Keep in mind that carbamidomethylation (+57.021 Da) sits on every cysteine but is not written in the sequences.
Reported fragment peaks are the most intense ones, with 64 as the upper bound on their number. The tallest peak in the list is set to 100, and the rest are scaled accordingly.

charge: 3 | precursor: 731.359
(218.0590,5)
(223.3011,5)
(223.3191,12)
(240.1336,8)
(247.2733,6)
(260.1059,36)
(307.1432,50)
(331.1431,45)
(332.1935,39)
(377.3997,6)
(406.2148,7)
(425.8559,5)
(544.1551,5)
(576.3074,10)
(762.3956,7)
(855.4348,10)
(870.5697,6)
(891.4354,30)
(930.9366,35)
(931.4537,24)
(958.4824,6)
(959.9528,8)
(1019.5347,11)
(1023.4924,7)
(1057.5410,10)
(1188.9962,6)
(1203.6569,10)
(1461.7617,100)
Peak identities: 332.19 -> y3, 855.43 -> b8, 930.94 -> b15^2, 1023.49 -> b17^2, 240.13 -> b3-18
Call: ASVSRPQEWFNRTWDGQK
Confidence: 60%
Runners-up: something else (40%)
Measured neutral mass: 2191.055 Da

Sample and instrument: Source species: Nitrososphaera viennensis EN76. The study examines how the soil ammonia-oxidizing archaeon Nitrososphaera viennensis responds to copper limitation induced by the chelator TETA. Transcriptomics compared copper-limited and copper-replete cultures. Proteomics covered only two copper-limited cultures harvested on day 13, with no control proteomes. Sample details: strain: EN76; material: cells; treatment: copper limitation (TETA chelator); time: 13 days; extract: TRIzol protein extract. Protein digestion was performed with trypsin. Recorded on Q Exactive Plus. Charge deconvolution was applied to those fragments whose charge was readable.